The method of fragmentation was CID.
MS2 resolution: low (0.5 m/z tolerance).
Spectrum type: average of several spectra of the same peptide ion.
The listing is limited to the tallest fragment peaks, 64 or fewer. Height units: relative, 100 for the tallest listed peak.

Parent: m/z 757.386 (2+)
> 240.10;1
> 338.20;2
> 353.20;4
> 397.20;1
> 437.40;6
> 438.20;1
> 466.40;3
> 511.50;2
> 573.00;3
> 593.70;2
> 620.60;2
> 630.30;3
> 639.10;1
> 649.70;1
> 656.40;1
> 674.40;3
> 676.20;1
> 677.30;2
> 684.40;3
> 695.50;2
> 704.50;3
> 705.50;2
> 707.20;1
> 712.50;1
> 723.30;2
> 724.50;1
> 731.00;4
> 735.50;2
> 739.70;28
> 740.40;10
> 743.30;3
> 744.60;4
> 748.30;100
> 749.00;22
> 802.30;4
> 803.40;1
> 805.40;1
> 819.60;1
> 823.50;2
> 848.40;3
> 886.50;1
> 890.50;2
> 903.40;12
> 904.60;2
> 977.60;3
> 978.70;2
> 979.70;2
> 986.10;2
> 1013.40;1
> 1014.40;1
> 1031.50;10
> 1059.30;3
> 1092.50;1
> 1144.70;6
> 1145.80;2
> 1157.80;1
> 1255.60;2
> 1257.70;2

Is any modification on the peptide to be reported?
Nope.

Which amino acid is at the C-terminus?
Residue: lysine (K).

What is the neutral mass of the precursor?
1512.757 Da, which is the difference m/z − 1.00728 multiplied by 2.

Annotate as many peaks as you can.
mz,ion
353.20,b3-17
466.40,b4-17
511.50,y4
573.00,y9(2+)
674.40,y5
748.30,p-18(2+)
802.30,y6
803.40,y6+i
903.40,y7
904.60,y7+i
1031.50,y8
1144.70,y9
1145.80,y9+i

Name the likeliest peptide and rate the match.
QQILQTQYNSYK [0.99]

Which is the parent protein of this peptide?
Probable prefoldin subunit 2 (SPAC227.10, Q9UTC9), residues 8 to 19.

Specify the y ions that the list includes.
y4, y5, y6, y7, y8 and y9.